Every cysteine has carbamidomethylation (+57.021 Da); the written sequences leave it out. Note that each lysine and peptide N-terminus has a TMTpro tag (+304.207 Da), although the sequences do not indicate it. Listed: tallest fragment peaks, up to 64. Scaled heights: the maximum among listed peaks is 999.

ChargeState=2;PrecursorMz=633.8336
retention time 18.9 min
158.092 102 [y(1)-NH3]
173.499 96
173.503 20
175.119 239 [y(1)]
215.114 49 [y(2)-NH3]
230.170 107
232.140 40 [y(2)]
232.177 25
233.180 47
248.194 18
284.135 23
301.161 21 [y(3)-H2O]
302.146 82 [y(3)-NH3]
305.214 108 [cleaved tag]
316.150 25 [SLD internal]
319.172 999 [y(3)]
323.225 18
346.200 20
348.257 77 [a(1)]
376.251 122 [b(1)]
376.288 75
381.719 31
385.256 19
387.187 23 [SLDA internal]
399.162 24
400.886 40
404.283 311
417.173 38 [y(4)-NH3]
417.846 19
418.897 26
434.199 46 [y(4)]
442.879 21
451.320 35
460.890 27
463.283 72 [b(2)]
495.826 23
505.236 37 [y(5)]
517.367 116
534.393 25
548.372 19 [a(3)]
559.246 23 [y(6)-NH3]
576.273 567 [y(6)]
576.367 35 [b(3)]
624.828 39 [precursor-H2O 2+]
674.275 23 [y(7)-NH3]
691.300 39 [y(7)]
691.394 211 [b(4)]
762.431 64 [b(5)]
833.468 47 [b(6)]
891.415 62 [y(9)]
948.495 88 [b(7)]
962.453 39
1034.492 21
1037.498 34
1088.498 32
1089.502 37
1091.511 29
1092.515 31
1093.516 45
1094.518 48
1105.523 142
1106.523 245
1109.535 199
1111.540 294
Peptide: ASLDAADSGR
Confidence in the match: 0.99
Chemical formula: C45[13C]7H88N14[15N]2O20
Share of listed intensity explained: 58%
Bonds covered: 9 of 9
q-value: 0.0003
Organism: Rattus norvegicus
Stretches of unproven order: none

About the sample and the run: Source organism: Rattus norvegicus. Experimental condition: material: whole brain. Digestion of the proteins employed trypsin. The instrument in this experiment was Orbitrap Fusion; ions were fragmented by HCD.